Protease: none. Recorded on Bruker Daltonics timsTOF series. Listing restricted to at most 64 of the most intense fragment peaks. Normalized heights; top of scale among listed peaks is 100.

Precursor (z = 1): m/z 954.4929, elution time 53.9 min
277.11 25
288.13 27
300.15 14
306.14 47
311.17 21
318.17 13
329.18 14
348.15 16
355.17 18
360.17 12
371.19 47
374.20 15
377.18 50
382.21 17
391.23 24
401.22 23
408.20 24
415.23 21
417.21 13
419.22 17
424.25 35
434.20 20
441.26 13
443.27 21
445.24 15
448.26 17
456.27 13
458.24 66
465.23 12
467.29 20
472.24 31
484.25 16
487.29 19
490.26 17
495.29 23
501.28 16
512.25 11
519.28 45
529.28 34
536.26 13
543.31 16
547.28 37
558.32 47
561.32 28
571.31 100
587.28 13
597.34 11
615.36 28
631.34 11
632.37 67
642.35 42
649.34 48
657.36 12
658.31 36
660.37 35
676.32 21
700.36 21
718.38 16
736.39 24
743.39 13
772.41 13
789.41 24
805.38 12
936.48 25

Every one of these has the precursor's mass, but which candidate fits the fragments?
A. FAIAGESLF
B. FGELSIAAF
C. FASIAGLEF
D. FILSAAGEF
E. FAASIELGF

C

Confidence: 99%
Marked peaks: 408.20 = y3 | 465.23 = y4 | 536.26 = y5 | 649.34 = y6 | 736.39 = y7 | 306.14 = b3 | 419.22 = b4 | 490.26 = b5 | 547.28 = b6 | 660.37 = b7 | 789.41 = b8 | 277.11 = y2-H2O | 631.34 = y6-H2O | 718.38 = y7-H2O | 401.22 = b4-H2O | 472.24 = b5-H2O | 529.28 = b6-H2O | 642.35 = b7-H2O | 391.23 = a4 | 519.28 = a6 | 632.37 = a7 | 936.48 = precursor-H2O | 300.15 = internal-GLE | 329.18 = internal-SIAG | 371.19 = internal-AGLE